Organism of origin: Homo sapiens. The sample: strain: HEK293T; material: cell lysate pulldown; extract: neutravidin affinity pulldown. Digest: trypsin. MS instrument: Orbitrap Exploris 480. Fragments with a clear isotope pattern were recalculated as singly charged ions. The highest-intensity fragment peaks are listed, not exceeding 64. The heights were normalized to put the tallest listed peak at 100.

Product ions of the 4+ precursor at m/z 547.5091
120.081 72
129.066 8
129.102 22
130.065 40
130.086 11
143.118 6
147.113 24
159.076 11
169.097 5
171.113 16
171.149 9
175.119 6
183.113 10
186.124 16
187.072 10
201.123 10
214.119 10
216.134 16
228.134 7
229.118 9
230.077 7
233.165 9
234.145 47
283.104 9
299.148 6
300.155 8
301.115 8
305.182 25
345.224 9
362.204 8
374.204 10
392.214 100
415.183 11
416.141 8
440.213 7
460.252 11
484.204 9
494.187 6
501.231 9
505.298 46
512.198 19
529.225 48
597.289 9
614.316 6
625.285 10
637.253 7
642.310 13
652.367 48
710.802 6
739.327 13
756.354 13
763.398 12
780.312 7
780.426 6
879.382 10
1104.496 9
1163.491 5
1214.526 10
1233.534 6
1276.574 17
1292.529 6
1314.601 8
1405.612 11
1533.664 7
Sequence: LGEDNINVVEGNEQFISASK with an aluminium ion in place of three protons (+23.958 Da); the site is not settled - 90%
Source protein: Serine protease 1 (PRSS1, P00760)
Species: Bos taurus
Neutral mass: 2186.007 Da
Interpreted peaks: 147.113: y1; 234.145: y2; 305.182: y3; 392.214: y4; 505.298: y5; 652.367: y6; 780.426: y7; 1104.496: y10; 1233.534: y11; 171.113: b2; 300.155: b3; 415.183: b4; 529.225: b5; 642.310: b6; 756.354: b7; 129.102: y1-H2O; 130.086: y1-NH3; 216.134: y2-H2O; 374.204: y4-H2O; 763.398: y7-NH3; 1314.601: y12-H2O; 512.198: b5-NH3; 625.285: b6-NH3; 739.327: b7-NH3; 143.118: a2; 501.231: a5; 614.316: a6; 159.076: internal SA; 183.113: internal IS-H2O; 186.124: internal NV-CO; 187.072: internal GE; 201.123: internal IS; 214.119: internal NV; 228.134: internal NI; 229.118: internal VE; 230.077: internal DN; 283.104: internal EGN-H2O; 301.115: internal EGN; 416.141: internal GEDN; 120.081: F immonium